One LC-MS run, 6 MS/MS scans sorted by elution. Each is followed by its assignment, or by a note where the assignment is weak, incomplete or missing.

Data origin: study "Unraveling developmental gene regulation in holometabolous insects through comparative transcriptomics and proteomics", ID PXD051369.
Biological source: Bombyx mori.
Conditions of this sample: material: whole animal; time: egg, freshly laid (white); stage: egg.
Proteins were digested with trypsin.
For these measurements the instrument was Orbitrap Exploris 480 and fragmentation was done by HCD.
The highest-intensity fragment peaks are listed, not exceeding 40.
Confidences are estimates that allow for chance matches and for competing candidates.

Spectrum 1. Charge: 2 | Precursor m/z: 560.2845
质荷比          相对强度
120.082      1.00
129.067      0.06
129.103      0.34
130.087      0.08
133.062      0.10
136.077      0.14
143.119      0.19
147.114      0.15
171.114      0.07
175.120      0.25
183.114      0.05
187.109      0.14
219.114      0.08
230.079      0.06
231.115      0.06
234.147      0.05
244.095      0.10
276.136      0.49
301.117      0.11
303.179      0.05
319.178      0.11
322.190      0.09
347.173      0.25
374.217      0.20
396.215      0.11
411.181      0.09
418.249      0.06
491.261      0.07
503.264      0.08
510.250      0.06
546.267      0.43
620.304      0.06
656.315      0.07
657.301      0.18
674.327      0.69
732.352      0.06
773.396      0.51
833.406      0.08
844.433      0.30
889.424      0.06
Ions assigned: 120.08 [imm. F], 674.33 [y6], 773.40 [y7], 276.14 [b3], 546.27 [y5], 844.43 [y8], 175.12 [y1], 347.17 [b4], 374.22 [y3], 143.12 [int(AV-CO)], 657.30 [y6-NH3], 319.18 [a4], 301.12 [int(QGN(deam))], 244.10 [int(GN(deam)A)], 219.11 [int(FA)], 171.11 [int(AV)], 129.07 [b2], 303.18 [y2]
Best candidate: AGFAVQGN(deam)AQR
Estimated probability: 98%
Precursor mass error: +6.8 ppm

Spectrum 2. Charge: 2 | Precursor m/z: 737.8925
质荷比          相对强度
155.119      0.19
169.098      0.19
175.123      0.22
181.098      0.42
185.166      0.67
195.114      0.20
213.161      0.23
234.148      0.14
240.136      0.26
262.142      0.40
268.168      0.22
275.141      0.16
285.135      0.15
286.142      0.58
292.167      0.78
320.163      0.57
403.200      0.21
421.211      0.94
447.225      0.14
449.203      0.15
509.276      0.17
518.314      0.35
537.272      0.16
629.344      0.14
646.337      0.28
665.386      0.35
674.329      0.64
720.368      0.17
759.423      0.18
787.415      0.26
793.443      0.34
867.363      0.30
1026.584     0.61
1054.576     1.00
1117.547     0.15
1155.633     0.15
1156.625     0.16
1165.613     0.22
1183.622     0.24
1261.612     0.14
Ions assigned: nothing assigned
Best candidate: unknown

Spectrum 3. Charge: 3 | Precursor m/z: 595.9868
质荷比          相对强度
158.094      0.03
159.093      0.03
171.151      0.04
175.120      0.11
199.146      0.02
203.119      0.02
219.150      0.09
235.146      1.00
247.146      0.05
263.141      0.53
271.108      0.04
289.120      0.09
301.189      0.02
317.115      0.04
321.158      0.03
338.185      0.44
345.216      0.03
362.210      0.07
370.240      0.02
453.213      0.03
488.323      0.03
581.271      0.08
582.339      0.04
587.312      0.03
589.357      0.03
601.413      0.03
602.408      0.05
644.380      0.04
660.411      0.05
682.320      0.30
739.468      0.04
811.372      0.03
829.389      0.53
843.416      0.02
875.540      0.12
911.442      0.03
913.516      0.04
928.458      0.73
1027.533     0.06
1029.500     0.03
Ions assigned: 175.12 [y1], 1027.53 [y9-NH3], 913.52 [y8], 158.09 [y1-NH3]
Best candidate: TKTNQPAMPNLEVVSR at M+1
Estimated probability: 25%
Alternative assignments: IRLESEDEGIPSTAIR (prob. 20%); another sequence or form (prob. 55%)
The evidence is split between these peptides.

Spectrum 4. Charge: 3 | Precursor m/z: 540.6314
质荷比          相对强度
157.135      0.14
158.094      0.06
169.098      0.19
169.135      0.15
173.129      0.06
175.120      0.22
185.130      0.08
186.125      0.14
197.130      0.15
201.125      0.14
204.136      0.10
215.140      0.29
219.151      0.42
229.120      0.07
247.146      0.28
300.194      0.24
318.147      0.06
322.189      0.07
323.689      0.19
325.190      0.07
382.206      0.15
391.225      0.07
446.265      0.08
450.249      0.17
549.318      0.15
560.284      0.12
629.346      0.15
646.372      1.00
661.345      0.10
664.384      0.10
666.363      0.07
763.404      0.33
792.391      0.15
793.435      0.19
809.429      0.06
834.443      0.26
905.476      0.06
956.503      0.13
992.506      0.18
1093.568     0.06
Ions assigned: 646.37 [y5], 215.14 [a2], 175.12 [y1], 323.69 [y5++], 793.44 [y6], 450.25 [y3], 197.13 [int(PV)], 549.32 [y4], 629.35 [y5-NH3], 169.14 [int(PV-CO)], 956.50 [y7], 664.38 [b5], 322.19 [y2], 325.19 [int(PVQ)], 1093.57 [y8], 809.43 [b6-H2O], 158.09 [y1-NH3]
Best candidate: EIVK(cam)HYFPVQFR
Estimated probability: 35%
Alternative assignments: (cam)-EIVKHYFPVQFR (prob. 35%); another sequence or form (prob. 30%)
These differ only in where the modification sits.

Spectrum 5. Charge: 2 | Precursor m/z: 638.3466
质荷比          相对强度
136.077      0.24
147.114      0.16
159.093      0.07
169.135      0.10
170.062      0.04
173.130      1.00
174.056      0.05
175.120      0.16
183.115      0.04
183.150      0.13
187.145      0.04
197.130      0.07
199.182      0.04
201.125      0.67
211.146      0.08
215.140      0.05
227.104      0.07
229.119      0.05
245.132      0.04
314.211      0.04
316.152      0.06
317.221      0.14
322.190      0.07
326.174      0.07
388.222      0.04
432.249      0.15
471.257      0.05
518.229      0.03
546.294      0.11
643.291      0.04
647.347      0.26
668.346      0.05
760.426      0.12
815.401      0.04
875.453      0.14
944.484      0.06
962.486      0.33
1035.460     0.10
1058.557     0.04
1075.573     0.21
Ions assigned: 173.13 [a2], 201.13 [b2], 962.49 [y9], 647.35 [y6], 1075.57 [y10], 147.11 [y1], 432.25 [y4], 317.22 [y3], 875.45 [y8], 760.43 [y7], 546.29 [y5], 197.13 [int(LT-H2O)], 316.15 [int(LSD)], 944.48 [y9-H2O], 229.12 [int(DL)], 215.14 [int(LT)], 314.21 [b3], 187.15 [int(LT-CO)], 183.12 [b2-H2O]
Best candidate: SILSDLTNN(deam)GLK
Estimated probability: 99%
Precursor mass error: +5.4 ppm; Source protein: Uncharacterized protein (A0A8R2DLR8)

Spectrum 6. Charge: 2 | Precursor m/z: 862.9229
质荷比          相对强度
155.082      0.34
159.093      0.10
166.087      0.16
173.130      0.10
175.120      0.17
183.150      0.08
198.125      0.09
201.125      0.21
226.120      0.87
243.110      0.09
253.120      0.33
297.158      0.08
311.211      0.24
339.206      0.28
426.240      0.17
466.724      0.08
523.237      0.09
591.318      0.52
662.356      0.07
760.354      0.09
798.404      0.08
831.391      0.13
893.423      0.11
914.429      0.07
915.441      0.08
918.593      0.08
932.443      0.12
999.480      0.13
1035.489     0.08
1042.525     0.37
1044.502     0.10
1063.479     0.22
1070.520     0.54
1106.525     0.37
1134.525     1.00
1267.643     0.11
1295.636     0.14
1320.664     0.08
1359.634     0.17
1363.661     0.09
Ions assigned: 1134.53 [b10], 226.12 [int(APG)], 1070.52 [b10-CH4SO], 591.32 [y6], 1106.53 [a10], 253.12 [y2], 339.21 [int(PGAL)], 1063.48 [b9], 1359.63 [b13], 426.24 [int(PGALS)], 166.09 [y1], 1295.64 [b13-CH4SO], 831.39 [b7], 999.48 [b9-CH4SO], 932.44 [b8], 760.35 [b6], 523.24 [b9-H2O++], 466.72 [b8++], 297.16 [int(APGA)], 1035.49 [a9], 662.36 [y7], 914.43 [b8-H2O]
Best candidate: MRDM(ox)PIATMAPGALSF
Estimated probability: 50%
Alternative assignments: M(ox)RDMPIATMAPGALSF (prob. 35%); another sequence or form (prob. 15%)
These differ only in where the modification sits.